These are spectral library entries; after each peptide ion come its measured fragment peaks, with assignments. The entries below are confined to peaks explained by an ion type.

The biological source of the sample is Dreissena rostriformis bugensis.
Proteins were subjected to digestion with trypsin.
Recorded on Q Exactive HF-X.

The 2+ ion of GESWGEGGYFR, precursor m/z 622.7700
(102.055 : 95) = E immonium
(120.081 : 392) = F immonium
(136.076 : 364) = Y immonium
(159.076 : 178) = a2
(159.092 : 388) = W immonium
(175.119 : 325) = y1
(187.071 : 245) = b2
(244.093 : 85) = GEG internal
(322.188 : 86) = y2
(599.292 : 411) = y5
(728.335 : 182) = y6
(785.356 : 999) = y7
(971.435 : 145) = y8
(1058.469 : 164) = y9
Confidence: very strong, 99%

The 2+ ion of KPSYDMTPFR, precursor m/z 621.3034
(101.108 : 63) = a1
(104.053 : 57) = M immonium
(120.081 : 161) = F immonium
(136.076 : 476) = Y immonium
(157.097 : 85) = PS-CO internal
(158.092 : 57) = y1-NH3
(167.082 : 55) = PS-H2O internal
(175.119 : 357) = y1
(185.092 : 142) = PS internal
(209.128 : 114) = b2-NH3
(226.155 : 268) = b2
(402.214 : 140) = y3-NH3
(419.242 : 122) = y3
(463.184 : 90) = PSYD internal
(520.293 : 116) = y4
(591.279 : 58) = b5
(612.294 : 136) = precursor-H2O++
(612.792 : 210) = precursor-NH3++
(651.328 : 431) = y5
(766.353 : 212) = y6
(929.417 : 338) = y7
(998.435 : 91) = y8-H2O
(1016.452 : 653) = y8
(1113.502 : 999) = y9
Confidence: very strong, 99%

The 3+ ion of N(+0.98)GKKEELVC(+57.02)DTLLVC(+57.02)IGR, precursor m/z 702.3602
(102.055 : 78) = E immonium
(133.043 : 173) = C(cam) immonium
(171.112 : 65) = IG internal
(175.119 : 262) = y1
(185.164 : 117) = LV-CO internal
(187.144 : 124) = TL-CO internal
(197.128 : 102) = TL-H2O internal
(213.160 : 90) = LV internal
(215.138 : 154) = TL internal
(232.140 : 110) = y2
(243.132 : 72) = EL internal
(260.105 : 75) = VC(+57.02) internal
(274.121 : 80) = C(+57.02)I internal
(276.065 : 125) = C(+57.02)D internal
(283.142 : 102) = b3-H2O
(345.224 : 121) = y3
(373.189 : 70) = LVC(+57.02) internal
(505.256 : 515) = y4
(587.773 : 120) = b10++
(604.324 : 719) = y5
(629.294 : 137) = b11-H2O++
(638.298 : 90) = b11++
(687.325 : 97) = b6
(717.408 : 999) = y6
(800.414 : 175) = b7
(830.490 : 302) = y7
(899.476 : 133) = b8
(931.532 : 192) = y8
(1046.566 : 209) = y9
(1206.584 : 196) = y10
(1258.578 : 66) = b11-NH3
Confidence: strong, 85%